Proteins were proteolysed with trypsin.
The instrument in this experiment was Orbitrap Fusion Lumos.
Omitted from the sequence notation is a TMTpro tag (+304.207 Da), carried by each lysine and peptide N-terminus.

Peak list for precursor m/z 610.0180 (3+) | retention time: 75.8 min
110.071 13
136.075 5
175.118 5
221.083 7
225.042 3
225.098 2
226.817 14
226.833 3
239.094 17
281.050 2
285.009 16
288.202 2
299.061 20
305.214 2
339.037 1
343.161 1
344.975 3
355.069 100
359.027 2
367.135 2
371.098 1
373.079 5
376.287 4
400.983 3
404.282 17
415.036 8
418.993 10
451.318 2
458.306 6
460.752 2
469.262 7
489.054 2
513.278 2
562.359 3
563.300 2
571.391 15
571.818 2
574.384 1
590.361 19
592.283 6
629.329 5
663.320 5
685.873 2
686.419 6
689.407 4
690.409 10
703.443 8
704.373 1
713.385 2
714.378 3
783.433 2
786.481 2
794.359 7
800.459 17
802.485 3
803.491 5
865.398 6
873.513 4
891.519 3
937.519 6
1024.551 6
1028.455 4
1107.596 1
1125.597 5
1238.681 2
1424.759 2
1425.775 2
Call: VWLTSHNDLGIIR
ID confidence: confident
Formula: C77[13C]7H135N21[15N]2O22
Monoisotopic mass: 1827.0328 Da
Precursor mass error: -0.3 ppm
Bond coverage: 12 of 12
Observed mass: 1827.032 Da
Annotated peaks: 110.071 imm(H) | 175.118 y1 | 288.202 y2 | 305.214 intact tag | 343.161 internal NDL | 367.135 internal HND | 376.287 a1 | 404.282 b1 | 458.306 y4 | 460.752 y8-NH3^2+ | 469.262 y8^2+ | 563.300 y10^2+ | 571.391 y5 | 571.818 b7^2+ | 590.361 b2 | 629.329 b8^2+ | 685.873 b9^2+ | 686.419 y6 | 703.443 b3 | 704.373 y12-NH3^2+ | 714.378 b10^2+ | 783.433 y7-NH3 | 786.481 b4-H2O | 800.459 y7 | 873.513 b5-H2O | 891.519 b5 | 937.519 y8 | 1024.551 y9 | 1107.596 y10-H2O | 1125.597 y10 | 1238.681 y11 | 1424.759 y12
Probable second peptide in the scan: LGSQIYAMAGMQTR [z=3] - 592.283 y5 | 663.320 y6 | 690.409 b4 | 794.359 y7 | 803.491 b5 | 865.398 y8 | 1028.455 y9